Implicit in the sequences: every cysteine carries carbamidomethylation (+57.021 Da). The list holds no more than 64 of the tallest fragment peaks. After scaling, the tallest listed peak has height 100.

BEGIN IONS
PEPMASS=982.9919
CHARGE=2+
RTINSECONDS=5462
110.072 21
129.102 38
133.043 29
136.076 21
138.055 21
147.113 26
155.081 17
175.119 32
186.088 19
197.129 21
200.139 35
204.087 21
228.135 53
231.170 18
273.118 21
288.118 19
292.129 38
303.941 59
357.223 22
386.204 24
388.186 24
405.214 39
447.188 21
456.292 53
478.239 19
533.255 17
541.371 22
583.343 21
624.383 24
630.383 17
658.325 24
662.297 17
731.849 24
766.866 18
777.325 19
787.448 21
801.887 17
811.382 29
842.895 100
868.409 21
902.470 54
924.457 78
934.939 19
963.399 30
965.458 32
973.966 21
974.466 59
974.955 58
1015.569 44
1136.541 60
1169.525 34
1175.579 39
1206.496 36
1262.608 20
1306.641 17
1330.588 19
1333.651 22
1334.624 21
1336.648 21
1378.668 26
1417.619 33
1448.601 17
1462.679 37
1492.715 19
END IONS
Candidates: {"SLRVPAYDLCSAESANLV": "99%"}
Elemental formula: C84H137N23O29S
Calculated monoisotopic mass: 1963.9673 Da
Mass error: +1.0 ppm
Intensity explained: 37%
Protein match: von Willebrand factor A domain-containing protein 5A (Vwa5a, Q99KC8)
Position in protein: 636-653
Organism: Mus musculus
Precursor neutral mass: 1963.969 Da
Peptide ends: one end was not made by the enzyme
Peaks accounted for: b17++ at 924.457 | prec-NH3++ at 974.466 | b8 at 902.470 | b4 at 456.292 | b9 at 1015.569 | b10 at 1175.579 | b13 at 1462.679 | immonium C(cam) at 133.043 | b6 at 624.383 | b12-H2O++ at 658.325 | b13++ at 731.849 | internal-SANL at 386.204 | b12 at 1333.651 | b3 at 357.223 | immonium Y at 136.076 | internal-SAN at 273.118 | b7 at 787.448 | internal-PAYD at 447.188 | b11 at 1262.608 | internal-SAE at 288.118 | b14-NH3++ at 766.866 | y2 at 231.170 | b15-H2O++ at 801.887

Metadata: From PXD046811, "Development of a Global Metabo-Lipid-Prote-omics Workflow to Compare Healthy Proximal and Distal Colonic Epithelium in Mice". Source organism: Mus musculus. Conditions of this sample: genotype: wild type; health: healthy. Protein digestion was performed with trypsin. The mass spectrometer used was Q Exactive HF-X, with HCD as the fragmentation method.